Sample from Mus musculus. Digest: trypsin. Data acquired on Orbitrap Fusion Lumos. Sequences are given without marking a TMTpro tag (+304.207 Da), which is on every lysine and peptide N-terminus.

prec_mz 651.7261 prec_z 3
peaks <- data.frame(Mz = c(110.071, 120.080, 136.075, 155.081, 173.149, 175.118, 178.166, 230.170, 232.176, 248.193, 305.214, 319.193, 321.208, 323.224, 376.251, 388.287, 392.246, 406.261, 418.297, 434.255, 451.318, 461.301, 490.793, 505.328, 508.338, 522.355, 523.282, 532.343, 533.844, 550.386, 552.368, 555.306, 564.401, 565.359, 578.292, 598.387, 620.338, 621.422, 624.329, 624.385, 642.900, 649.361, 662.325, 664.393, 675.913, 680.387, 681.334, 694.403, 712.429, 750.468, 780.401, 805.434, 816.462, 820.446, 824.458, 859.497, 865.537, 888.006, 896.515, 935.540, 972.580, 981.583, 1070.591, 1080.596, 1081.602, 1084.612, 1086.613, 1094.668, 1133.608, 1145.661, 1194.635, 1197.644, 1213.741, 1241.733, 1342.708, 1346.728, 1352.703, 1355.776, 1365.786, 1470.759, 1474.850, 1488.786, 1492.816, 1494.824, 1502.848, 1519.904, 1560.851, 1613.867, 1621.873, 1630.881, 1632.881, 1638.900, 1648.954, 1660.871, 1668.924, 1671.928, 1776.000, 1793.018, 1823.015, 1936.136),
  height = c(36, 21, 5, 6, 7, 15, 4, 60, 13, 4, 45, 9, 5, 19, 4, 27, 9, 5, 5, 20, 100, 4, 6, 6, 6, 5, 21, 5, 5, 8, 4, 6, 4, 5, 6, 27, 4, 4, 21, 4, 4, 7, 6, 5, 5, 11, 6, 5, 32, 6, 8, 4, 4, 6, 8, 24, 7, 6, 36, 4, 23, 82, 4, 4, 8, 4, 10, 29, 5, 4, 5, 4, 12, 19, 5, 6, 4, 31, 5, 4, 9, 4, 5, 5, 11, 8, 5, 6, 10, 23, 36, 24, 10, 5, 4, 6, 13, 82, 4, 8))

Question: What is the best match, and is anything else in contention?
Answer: EKDLFNFK
Posterior probability: 0.99
Close rivals: none close

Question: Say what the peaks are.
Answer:
mz,ion
451.32,y1
981.58,b3
305.21,tag ion
712.43,y3
1355.78,b6
1094.67,b4
598.39,y2
859.50,y4
972.58,y5
120.08,F immonium
434.26,b1
1241.73,b5
1213.74,a5
1502.85,b7
1474.85,a7
1519.90,y7
406.26,a1

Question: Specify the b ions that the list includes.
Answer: b1, b3, b4, b5, b6 and b7.

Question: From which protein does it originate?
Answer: E3 ubiquitin-protein ligase BRE1A (Rnf20, Q5DTM8), residues 871 to 878.